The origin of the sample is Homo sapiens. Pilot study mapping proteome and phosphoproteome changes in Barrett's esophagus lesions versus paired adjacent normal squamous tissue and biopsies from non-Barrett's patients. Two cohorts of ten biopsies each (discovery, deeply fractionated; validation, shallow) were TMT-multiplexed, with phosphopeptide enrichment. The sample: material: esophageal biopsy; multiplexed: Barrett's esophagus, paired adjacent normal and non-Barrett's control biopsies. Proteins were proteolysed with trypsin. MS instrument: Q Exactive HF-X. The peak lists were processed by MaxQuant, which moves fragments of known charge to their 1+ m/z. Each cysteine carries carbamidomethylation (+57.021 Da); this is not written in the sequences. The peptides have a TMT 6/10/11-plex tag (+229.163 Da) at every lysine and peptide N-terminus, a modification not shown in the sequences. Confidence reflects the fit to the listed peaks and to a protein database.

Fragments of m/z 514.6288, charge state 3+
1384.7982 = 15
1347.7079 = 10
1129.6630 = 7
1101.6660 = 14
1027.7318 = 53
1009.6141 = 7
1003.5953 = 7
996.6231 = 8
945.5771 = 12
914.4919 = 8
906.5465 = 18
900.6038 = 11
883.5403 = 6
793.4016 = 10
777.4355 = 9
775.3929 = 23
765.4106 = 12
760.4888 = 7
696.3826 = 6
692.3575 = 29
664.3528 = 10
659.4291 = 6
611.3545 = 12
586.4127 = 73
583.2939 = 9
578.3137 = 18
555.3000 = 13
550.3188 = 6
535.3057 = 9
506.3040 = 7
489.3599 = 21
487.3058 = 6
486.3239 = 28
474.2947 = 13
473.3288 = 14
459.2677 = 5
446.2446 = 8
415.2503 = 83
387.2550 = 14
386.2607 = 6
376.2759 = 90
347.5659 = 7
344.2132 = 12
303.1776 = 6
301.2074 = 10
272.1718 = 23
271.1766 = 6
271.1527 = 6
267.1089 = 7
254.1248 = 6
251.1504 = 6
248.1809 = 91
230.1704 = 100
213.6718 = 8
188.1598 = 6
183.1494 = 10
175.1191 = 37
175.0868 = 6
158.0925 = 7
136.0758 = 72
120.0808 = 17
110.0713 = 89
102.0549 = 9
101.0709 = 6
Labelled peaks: 101.0709 Q immonium; 136.0758 Y immonium; 230.1704 cleaved tag; 376.2759 y1; 387.2550 a2; 415.2503 b2; 489.3599 y2; 550.3188 a3; 578.3137 b3; 586.4127 y3; 692.3575 b4; 765.4106 a5; 775.3929 b5-H2O; 793.4016 b5
First choice: GQYNTYPIK, 0.99
PTMs: only the fixed ones
Calculated mass: 1540.8655 Da
Mass error: -0.6 ppm
Matched intensity: 44%
Backbone bonds with an ion: 7 of 8
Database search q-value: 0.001
Source protein: Protein transport protein Sec61 subunit alpha isoform 1 (SEC61A1, P61619)
Protein's organism: Homo sapiens
Precursor neutral mass: 1540.865 Da